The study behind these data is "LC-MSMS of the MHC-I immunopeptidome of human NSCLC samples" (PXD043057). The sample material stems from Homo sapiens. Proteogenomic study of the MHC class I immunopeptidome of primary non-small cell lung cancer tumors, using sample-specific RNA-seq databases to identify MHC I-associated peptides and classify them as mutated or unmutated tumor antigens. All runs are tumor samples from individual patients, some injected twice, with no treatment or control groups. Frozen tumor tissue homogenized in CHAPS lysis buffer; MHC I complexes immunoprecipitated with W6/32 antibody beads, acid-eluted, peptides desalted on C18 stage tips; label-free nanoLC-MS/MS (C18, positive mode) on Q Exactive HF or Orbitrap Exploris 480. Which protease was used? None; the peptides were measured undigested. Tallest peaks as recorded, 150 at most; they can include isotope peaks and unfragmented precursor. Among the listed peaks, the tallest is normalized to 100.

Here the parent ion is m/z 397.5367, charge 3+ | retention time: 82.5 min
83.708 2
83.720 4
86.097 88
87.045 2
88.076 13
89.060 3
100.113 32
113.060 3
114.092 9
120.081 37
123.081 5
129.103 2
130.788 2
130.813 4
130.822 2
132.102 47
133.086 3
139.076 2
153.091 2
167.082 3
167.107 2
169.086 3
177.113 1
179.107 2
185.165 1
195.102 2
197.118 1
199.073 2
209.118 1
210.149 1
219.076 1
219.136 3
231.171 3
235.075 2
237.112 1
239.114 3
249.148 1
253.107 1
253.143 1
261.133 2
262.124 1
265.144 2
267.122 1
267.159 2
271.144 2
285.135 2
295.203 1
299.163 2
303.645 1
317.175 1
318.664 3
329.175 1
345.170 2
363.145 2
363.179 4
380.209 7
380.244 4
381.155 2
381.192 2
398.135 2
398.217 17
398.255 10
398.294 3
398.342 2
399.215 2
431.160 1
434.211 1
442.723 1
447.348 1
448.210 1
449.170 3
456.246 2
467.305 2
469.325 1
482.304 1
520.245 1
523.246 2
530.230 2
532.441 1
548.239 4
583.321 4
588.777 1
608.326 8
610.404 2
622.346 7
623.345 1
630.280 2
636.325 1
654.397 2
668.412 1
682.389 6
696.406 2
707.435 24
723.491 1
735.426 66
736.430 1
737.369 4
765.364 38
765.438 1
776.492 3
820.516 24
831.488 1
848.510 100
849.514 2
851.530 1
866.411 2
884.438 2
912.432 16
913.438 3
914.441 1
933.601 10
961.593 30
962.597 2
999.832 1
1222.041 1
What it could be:
  HRDNLEFFL, probability 98%
Error: +0.2 ppm; Bonds covered: 5 of 8; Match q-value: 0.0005; Protein: Fatty acid synthase (FASN, P49327); Residues: 789-797
Fragment ions: L/I immonium (86.097), y_1-H2O (114.092), F immonium (120.081), y_1 (132.102), b_2-NH3^2 (139.076), b_4^2 (262.124), b_5^2 (318.664), b_7-NH3^2 (448.210), a_5 (608.326), b_5 (636.325), a_6 (737.369), b_6 (765.364), a_7 (884.438), b_7 (912.432), b_7 13C (913.438), b_7 13C2 (914.441)